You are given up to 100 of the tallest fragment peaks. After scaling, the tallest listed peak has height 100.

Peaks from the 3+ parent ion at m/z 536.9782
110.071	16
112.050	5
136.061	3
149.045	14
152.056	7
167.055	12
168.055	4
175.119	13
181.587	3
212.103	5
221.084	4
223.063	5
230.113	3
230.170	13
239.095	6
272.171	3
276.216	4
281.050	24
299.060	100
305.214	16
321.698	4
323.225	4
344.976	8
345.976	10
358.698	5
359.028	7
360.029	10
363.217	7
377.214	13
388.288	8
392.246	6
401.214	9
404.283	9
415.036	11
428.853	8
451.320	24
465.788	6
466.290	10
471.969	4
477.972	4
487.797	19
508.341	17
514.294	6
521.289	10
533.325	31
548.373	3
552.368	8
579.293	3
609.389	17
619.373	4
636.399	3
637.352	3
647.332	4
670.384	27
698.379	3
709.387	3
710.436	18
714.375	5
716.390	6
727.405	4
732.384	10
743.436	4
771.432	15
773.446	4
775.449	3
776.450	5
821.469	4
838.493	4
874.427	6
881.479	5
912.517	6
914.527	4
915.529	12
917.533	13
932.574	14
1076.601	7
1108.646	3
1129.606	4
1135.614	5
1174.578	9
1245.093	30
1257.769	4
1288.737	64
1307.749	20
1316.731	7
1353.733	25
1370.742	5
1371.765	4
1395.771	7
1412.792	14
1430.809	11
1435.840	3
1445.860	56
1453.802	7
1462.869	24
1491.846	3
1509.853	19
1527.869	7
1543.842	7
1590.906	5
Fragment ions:
m/z 110.071: imm(H)
m/z 305.214: intact tag
m/z 377.214: b4-H2O²⁺
m/z 404.283: b1
m/z 451.320: y1
m/z 533.325: b2
m/z 552.368: y2
m/z 609.389: y3
m/z 670.384: b3
m/z 710.436: y4
m/z 743.436: a4
m/z 771.432: b4
m/z 821.469: y5-NH3
m/z 838.493: y5
m/z 881.479: b5-H2O
m/z 1076.601: y7
Peptide call: (tmtpro)-VEHTQTGTK(tmtpro) 0.99
Modifications: a TMTpro tag on the N-terminus and a TMTpro tag on K9
Precursor error: -0.0 ppm
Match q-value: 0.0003
Source protein: Glycogen phosphorylase, liver form (Pygl, Q9ET01)
Order taken from the database: none

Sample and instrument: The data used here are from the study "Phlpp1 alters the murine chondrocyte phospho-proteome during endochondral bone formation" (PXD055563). Organism: Mus musculus. Recorded for this sample: material: chondrocytes; extract: phosphopeptide enriched (Fe-NTA); fraction: 02. Digestion was done with trypsin. Data acquired on Orbitrap Fusion Lumos.